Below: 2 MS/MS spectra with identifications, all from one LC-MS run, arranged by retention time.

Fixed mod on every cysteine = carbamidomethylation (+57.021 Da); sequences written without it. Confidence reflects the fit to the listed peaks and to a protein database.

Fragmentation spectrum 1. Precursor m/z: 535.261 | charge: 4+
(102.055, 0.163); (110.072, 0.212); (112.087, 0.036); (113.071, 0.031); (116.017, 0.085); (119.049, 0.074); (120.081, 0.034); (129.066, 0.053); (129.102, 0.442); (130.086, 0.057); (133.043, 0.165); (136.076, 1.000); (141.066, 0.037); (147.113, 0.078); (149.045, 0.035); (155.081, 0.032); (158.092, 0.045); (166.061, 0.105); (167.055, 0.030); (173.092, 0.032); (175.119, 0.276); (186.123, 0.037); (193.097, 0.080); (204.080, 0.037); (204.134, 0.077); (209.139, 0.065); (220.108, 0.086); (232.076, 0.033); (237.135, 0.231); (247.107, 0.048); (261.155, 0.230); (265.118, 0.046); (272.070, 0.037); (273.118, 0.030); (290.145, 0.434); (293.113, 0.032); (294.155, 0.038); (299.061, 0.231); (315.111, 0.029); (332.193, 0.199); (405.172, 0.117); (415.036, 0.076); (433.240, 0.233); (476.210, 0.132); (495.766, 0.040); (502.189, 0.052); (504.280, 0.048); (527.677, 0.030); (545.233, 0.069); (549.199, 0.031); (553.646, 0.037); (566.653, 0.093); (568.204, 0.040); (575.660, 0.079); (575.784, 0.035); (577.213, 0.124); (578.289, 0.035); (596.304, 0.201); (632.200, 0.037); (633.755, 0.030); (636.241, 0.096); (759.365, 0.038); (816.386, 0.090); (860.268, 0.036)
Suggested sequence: VKDKVQYECATGYYTAGGK - 99%
Modifications: only the fixed ones
Monoisotopic mass: 2137.0150 Da
Protein's organism: Homo sapiens
Order not shown by the fragments: V1-E8, A10-T11
Fragment matches:
mz,ion
147.11,y1
204.13,y2
261.16,y3
332.19,y4
433.24,y5
596.30,y6
759.37,y7
816.39,y8
495.77,b8++
575.78,b9++
129.10,y1-H2O
130.09,y1-NH3
186.12,y2-H2O
578.29,y6-H2O
290.15,y6-NH3++
129.07,int AG
155.08,int AT-H2O
173.09,int AT
204.08,int CA-CO
232.08,int CA
247.11,int YT-H2O
265.12,int YT
293.11,int YE
102.06,imm E
133.04,imm C(cam)
136.08,imm Y

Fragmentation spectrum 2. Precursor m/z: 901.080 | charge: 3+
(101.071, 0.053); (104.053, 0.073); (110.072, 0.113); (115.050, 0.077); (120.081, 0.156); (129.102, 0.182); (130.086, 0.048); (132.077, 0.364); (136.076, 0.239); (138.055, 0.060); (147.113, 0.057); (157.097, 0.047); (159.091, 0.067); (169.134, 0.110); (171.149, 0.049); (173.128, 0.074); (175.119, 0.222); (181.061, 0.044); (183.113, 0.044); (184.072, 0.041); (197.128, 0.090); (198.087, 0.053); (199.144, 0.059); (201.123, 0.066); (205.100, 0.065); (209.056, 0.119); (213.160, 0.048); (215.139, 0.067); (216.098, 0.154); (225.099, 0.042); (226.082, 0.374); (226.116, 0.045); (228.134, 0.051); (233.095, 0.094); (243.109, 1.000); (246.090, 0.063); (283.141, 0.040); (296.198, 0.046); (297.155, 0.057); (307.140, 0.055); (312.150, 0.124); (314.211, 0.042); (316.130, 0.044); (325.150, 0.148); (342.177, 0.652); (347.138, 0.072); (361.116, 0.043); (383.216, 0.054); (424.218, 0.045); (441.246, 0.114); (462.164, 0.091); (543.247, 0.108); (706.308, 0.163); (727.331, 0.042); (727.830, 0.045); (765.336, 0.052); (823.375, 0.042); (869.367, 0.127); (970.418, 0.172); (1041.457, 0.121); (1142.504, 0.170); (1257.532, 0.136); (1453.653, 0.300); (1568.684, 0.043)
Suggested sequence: NQVVLTMTNMDPVDTATYYCAHR via the M+1 peak - 90%
Modifications: only the fixed ones
Monoisotopic mass: 2699.2142 Da
Protein's organism: Homo sapiens
Order not shown by the fragments: N1-Q2, L5-M10, P12-V13, A21-H22
Fragment matches:
mz,ion
175.12,y1
383.22,y3
543.25,y4
706.31,y5
869.37,y6
970.42,y7
1041.46,y8
1142.50,y9
1257.53,y10
1453.65,y12
727.33,y12++
1568.68,y13
243.11,b2
342.18,b3
441.25,b4
225.10,b2-H2O
226.08,b2-NH3
325.15,b3-NH3
424.22,b4-NH3
169.13,int PV-CO
171.15,int VV-CO
197.13,int PV
198.09,int TN-H2O
199.14,int VV
205.10,int TM-CO
213.16,int VL
215.14,int LT
216.10,int TN
228.13,int QV
233.10,int TM
246.09,int NM
347.14,int MTN
361.12,int NMD
462.16,int TNMD
101.07,imm Q
104.05,imm M
110.07,imm H
136.08,imm Y
727.83,y12++ M+1

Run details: The sample is from Homo sapiens. The study maps proteome changes in primary human peripheral blood mononuclear cells upon inflammatory stimulation and subsequent dexamethasone treatment. This dataset holds the secreted proteins (supernatant) of untreated control cells from three donors, each measured twice. Sample details: material: peripheral blood mononuclear cell culture supernatant; treatment: untreated control; extract: secreted proteins; method: Q Exactive shotgun proteomics. The digest was prepared with trypsin. The fragments were produced by HCD.